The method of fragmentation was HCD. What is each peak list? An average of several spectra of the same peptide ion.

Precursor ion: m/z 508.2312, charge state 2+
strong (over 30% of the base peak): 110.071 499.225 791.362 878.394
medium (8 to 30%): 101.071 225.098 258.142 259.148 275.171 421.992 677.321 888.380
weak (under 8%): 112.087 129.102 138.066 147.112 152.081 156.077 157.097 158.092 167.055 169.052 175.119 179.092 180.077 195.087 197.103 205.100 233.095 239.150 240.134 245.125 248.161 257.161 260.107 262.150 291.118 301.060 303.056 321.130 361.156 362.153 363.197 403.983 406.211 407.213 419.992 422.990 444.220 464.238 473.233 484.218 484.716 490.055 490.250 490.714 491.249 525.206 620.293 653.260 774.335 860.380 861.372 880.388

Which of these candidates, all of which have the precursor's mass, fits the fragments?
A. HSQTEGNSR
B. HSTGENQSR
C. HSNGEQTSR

C = HSNGEQTSR. Totals of matched b and y ions: 5 for A, 5 for B and 10 for C.

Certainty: very strong
Matched peaks: 175.119 -> y1 +R; 262.150 -> y2 +S; 363.197 -> y3 +T; 620.293 -> y5 +EQ; 677.321 -> y6 +G; 791.362 -> y7 +N; 878.394 -> y8 +S; 225.098 -> b2 +HS; 525.206 -> b5 +NGE; 653.260 -> b6 +Q; 158.092 -> y1-NH3; 245.125 -> y2-NH3; 774.335 -> y7-NH3; 860.380 -> y8-H2O; 861.372 -> y8-NH3; 321.130 -> b3-H2O; 197.103 -> a2; 499.225 -> parent-H2O++; 101.071 -> imm. Q; 110.071 -> imm. H; 112.087 -> imm. R-NH3